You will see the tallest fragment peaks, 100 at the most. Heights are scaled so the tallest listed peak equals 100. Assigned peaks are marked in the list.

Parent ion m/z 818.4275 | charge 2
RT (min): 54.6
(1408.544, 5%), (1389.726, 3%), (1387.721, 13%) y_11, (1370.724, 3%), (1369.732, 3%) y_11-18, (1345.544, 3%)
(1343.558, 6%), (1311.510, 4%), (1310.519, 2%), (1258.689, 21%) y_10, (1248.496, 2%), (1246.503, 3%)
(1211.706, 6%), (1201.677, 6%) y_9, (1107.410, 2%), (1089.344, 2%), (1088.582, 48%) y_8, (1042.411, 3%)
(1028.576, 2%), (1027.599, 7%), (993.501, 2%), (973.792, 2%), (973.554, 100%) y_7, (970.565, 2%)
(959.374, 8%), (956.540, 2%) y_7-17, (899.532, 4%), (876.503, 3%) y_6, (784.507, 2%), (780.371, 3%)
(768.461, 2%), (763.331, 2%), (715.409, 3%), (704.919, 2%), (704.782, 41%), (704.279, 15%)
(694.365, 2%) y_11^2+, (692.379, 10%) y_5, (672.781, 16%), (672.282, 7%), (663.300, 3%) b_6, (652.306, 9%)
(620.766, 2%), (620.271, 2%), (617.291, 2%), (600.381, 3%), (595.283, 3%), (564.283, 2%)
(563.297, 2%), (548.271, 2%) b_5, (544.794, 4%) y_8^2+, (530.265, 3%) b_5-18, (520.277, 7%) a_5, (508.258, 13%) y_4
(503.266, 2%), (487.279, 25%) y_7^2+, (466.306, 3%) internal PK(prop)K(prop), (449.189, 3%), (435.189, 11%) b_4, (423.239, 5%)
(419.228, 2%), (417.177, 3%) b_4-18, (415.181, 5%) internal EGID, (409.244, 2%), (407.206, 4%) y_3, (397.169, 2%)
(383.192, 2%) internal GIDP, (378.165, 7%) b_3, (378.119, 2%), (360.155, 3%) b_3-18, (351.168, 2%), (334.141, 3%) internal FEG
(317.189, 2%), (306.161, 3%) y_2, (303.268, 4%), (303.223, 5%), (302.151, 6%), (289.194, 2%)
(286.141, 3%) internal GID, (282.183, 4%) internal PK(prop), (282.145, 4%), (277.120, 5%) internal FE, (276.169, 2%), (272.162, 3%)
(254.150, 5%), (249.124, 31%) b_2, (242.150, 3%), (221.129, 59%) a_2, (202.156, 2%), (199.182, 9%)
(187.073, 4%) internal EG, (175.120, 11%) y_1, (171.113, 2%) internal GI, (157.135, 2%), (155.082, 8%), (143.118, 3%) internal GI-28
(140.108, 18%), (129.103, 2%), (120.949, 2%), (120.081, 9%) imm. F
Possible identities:
- TFEGIDPK(prop)K(prop)TTMR: 90%
PTMs: propionylation on K8 and propionylation on K9
Theoretical neutral mass: 1634.8338 Da
Matched intensity: 61%
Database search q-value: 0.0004
Species: Homo sapiens

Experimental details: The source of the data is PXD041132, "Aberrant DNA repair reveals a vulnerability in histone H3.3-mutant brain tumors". Organism of origin: Homo sapiens. The study asks how pediatric glioma histone H3.3 mutations (K27M, G34R, G34V) affect histone modifications alongside aberrant DNA repair. U2OS cells expressing SNAP-tagged wild-type or mutant H3.3 were extracted, and histone bands were profiled for post-translational modifications by label-free LC-MS/MS, with solvent blanks included. Experimental condition: strain: U2OS; material: cells (histone gel bands from total extract). Enzyme: trypsin. Instrument = Q Exactive HF; fragmentation = HCD.